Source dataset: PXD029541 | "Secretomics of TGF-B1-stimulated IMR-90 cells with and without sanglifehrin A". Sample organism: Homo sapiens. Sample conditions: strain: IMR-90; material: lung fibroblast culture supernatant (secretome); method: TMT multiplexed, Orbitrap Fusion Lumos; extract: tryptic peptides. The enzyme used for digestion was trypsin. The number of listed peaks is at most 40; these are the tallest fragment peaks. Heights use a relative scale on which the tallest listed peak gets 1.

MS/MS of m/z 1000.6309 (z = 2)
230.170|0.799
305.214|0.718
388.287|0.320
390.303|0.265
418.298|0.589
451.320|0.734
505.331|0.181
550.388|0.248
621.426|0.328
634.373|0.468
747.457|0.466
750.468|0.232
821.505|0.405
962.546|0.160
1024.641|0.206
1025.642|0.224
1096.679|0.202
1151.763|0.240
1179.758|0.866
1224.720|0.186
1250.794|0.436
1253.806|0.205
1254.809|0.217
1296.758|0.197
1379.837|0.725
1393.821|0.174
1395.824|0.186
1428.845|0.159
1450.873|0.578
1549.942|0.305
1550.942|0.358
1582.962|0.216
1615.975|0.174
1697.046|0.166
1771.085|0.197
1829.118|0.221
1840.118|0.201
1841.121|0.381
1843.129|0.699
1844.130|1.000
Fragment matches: {"451.320": "y1", "550.388": "y2", "621.426": "y3", "750.468": "y4", "821.505": "y5", "1253.806": "y6", "1582.962": "y9", "418.298": "b1", "505.331": "b2", "634.373": "b3", "747.457": "b4", "1179.758": "b5", "1250.794": "b6", "1379.837": "b7", "1450.873": "b8", "1549.942": "b9", "390.303": "a1", "1151.763": "a5", "305.214": "whole tag", "1254.809": "y6 13C", "1550.942": "b9 13C"}
Assignment: (+304.21)-ISELK(+304.21)AEAVK(+304.21)
Reliability: 0.99
Calculated monoisotopic mass: 1999.2499 Da; Precursor error: -1.3 ppm; Explained intensity: 60%; Protein: Insulin-like growth factor-binding protein 5 (IGFBP5, P24593); Residues: 144-153; Taxon: Homo sapiens